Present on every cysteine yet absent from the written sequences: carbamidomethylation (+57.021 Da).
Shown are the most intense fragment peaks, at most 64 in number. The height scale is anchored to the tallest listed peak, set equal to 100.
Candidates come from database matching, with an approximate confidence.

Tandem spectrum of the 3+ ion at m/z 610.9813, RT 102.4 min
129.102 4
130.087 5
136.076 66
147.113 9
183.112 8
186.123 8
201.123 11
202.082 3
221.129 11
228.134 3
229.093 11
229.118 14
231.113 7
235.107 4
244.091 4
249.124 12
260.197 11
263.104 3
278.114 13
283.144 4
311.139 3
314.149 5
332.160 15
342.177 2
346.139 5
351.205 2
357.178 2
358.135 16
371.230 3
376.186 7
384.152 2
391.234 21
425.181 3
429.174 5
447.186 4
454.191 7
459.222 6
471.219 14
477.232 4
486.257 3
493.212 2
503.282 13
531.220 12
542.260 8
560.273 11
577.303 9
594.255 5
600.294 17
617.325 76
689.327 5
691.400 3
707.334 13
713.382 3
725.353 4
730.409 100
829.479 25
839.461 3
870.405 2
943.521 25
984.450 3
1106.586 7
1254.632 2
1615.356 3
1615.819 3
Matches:
#1 LDFTTFYNVINNELK - confident, 99%
Calculated monoisotopic mass: 1829.9200 Da | Mass error: +1.1 ppm | Share of listed intensity explained: 80% | Protein: aldehyde dehydrogenase (NAD(+)) (SMACR_07270, A0A8S8ZUA3)
Ions assigned:
| m/z | ion |
|---|---|
| 730.41 | y6+ |
| 617.33 | y5+ |
| 136.08 | Y immonium |
| 943.52 | y8+ |
| 829.48 | y7+ |
| 600.29 | y5-NH3+ |
| 358.14 | NNE internal |
| 471.22 | INNE internal |
| 229.12 | b2+ |
| 707.33 | b6-H2O+ |
| 503.28 | y4+ |
| 278.11 | YN internal |
| 249.12 | FT internal |
| 201.12 | a2+ |
| 221.13 | FT-CO internal |
| 560.27 | b5-H2O+ |
| 229.09 | NN internal |
| 260.20 | y2+ |
| 147.11 | y1+ |
| 231.11 | FT-H2O internal |
| 1106.59 | y9+ |
| 376.19 | b3+ |
| 459.22 | b4-H2O+ |
| 130.09 | y1-NH3+ |
| 235.11 | DF-CO internal |
| 283.14 | FY-CO internal |
| 244.09 | NE internal |
| 477.23 | b4+ |
| 129.10 | y1-H2O+ |
| 725.35 | b6+ |
| 713.38 | y6-NH3+ |
| 371.23 | y3-H2O+ |
| 311.14 | FY internal |
| 486.26 | y4-NH3+ |
| 228.13 | IN internal |
| 984.45 | b8-H2O+ |
| 263.10 | DF internal |
| 425.18 | FYN internal |
| 342.18 | INN internal |
| 870.41 | b7-H2O+ |
| 357.18 | NEL internal |

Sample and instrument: Source organism: Sordaria macrospora. Sample conditions: strain: R19027 (wild type); genotype: wild type; genome: PRJNA391581; material: mycelium; time: 7 days; medium: BMM liquid medium; method: trypsin digestion, pH 8. Protease for the digest: trypsin.